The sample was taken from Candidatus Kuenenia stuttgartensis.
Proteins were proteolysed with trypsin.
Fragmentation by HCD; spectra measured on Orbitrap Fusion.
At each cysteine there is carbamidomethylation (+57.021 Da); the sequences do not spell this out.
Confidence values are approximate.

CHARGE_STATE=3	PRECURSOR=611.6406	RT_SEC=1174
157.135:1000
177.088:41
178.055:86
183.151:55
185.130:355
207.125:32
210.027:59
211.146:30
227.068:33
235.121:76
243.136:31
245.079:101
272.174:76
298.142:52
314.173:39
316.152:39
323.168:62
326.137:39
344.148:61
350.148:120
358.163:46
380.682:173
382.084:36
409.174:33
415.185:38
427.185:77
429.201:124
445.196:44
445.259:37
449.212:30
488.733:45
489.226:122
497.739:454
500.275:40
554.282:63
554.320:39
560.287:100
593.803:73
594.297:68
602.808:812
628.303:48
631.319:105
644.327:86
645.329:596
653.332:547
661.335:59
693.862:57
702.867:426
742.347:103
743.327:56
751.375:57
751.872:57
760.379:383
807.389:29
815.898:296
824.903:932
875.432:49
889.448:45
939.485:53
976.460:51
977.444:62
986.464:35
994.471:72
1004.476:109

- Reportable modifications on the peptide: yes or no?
  Yes. The peptide carries the following: deamidation on N11.

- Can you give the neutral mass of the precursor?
  It is 1831.900 Da, since (m/z − 1.00728) × 3 gives that value.

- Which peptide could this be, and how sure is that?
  {"AIEDVTPLPHN[Deamidated]GCRPR": "confident, 99%"}

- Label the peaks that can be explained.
  157.135 -> a2; 183.151 -> internal-PL-CO; 185.130 -> b2; 207.125 -> internal-PH-CO; 211.146 -> internal-PL; 227.068 -> internal-ED-H2O; 235.121 -> internal-PH; 243.136 -> internal-IE; 245.079 -> internal-ED; 272.174 -> y2; 298.142 -> internal-DVT-H2O; 314.173 -> b3; 316.152 -> internal-DVT; 323.168 -> y5^2; 326.137 -> internal-EDV-H2O; 344.148 -> internal-EDV; 350.148 -> internal-PHN[Deamidated]; 358.163 -> internal-IED; 380.682 -> y6^2; 429.201 -> b4; 445.196 -> internal-EDVT; 445.259 -> internal-PLPH; 449.212 -> y7^2; 489.226 -> y8-NH3^2; 497.739 -> y8^2; 554.282 -> y9^2; 560.287 -> internal-PLPHN[Deamidated]; 594.297 -> y10-NH3^2; 602.808 -> y10^2; 628.303 -> y5-NH3; 644.327 -> y11-H2O^2; 645.329 -> y5; 653.332 -> y11^2; 693.862 -> y12-H2O^2; 702.867 -> y12^2; 743.327 -> y6-NH3; 751.375 -> y13-H2O^2; 751.872 -> y13-NH3^2; 760.379 -> y13^2; 815.898 -> y14-H2O^2; 824.903 -> y14^2; 977.444 -> y8-NH3; 994.471 -> y8

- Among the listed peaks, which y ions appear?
  y2, y5, y6, y7, y8, y9, y10, y11, y12, y13 and y14.

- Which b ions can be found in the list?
  b2, b3 and b4.